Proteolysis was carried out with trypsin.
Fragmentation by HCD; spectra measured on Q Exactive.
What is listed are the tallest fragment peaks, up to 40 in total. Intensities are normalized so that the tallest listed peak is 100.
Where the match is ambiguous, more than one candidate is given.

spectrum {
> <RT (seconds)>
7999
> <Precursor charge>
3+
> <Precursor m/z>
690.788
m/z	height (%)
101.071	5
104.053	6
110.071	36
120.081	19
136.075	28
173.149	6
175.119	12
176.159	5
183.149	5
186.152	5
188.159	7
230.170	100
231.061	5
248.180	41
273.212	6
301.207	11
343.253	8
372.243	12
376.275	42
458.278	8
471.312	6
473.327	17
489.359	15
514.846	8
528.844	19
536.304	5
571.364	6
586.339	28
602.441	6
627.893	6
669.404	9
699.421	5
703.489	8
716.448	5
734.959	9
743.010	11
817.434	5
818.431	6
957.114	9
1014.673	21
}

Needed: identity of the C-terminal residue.
Lysine, symbol K.

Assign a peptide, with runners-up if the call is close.
* (+229.16)-AAVDLK(+229.16)PTLTIIK(+229.16) (almost certain, 99%)

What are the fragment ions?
{"cleaved tag": 230.170, "a1+": 273.212, "b1+": 301.207, "b2+": 372.243, "y1+": 376.275, "b3+": 471.312, "y2+": 489.359, "b6++": 528.844, "b4+": 586.339, "y3+": 602.441, "b8++": 627.893, "b5+": 699.421, "y4+": 703.489, "b10++": 734.959, "y9++": 743.010, "y7+": 1014.673}

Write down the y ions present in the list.
y1, y2, y3, y4, y7 and y9.

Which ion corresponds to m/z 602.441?
m/z 602.441 represents y3+, namely the last 3 residues (IIK), charge 1+.

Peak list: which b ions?
b1, b2, b3, b4, b5, b6, b8 and b10.